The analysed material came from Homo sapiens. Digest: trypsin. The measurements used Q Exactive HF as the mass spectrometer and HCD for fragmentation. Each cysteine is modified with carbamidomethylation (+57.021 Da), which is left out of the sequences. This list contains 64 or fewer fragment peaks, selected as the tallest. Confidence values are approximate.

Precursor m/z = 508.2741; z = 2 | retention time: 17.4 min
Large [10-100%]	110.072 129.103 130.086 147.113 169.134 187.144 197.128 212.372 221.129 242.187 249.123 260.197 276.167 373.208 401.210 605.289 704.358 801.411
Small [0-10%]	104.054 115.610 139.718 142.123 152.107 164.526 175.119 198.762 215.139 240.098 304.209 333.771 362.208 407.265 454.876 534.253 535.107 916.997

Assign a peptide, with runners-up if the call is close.
#1 LTPVAEETR, 0.99

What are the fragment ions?
  605.289 y(5)
  801.411 y(7)
  704.358 y(6)
  197.128 b(2)-H2O
  401.210 y(7)(2+)
  276.167 y(2)
  187.144 a(2)
  175.119 y(1)
  215.139 b(2)
  534.253 y(4)

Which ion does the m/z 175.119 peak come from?
m/z 175.119 is y(1): the last residue (R), charge 1+.

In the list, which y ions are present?
y1, y2, y4, y5, y6 and y7.

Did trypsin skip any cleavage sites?
There are none.